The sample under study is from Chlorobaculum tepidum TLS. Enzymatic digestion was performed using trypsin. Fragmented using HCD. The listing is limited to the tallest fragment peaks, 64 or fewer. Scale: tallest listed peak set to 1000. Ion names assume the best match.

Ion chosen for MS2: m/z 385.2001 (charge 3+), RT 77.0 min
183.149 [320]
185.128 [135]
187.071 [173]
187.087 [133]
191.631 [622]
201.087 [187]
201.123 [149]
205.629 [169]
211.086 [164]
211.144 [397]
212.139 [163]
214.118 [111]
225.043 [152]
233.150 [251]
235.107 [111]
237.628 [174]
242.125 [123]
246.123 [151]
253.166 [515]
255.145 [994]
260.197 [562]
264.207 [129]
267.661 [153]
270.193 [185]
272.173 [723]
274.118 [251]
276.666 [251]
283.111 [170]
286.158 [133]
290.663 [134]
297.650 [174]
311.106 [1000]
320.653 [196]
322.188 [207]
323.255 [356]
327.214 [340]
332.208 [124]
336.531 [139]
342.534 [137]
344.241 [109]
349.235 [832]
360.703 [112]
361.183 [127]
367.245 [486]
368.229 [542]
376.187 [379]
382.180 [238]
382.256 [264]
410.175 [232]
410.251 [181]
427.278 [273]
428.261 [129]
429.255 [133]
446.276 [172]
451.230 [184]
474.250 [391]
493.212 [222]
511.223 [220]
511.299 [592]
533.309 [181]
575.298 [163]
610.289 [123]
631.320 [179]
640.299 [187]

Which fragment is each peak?
260.20 (y2 +LK), 446.28 (y3 +W), 533.31 (y4 +S), 270.19 (b2 +LR), 327.21 (b3 +G), 474.25 (b4 +M[Oxidation]), 237.63 (b4++), 253.17 (b2-NH3), 410.25 (b4-CH4SO)

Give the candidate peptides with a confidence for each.
  LRGM[Oxidation]M[Oxidation]SWLK (99%)

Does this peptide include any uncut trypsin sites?
Missed sites: 1, after R2.

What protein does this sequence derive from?
Ketol-acid reductoisomerase (NADP(+)) (ilvC, Q8KER7), residues 320 to 328.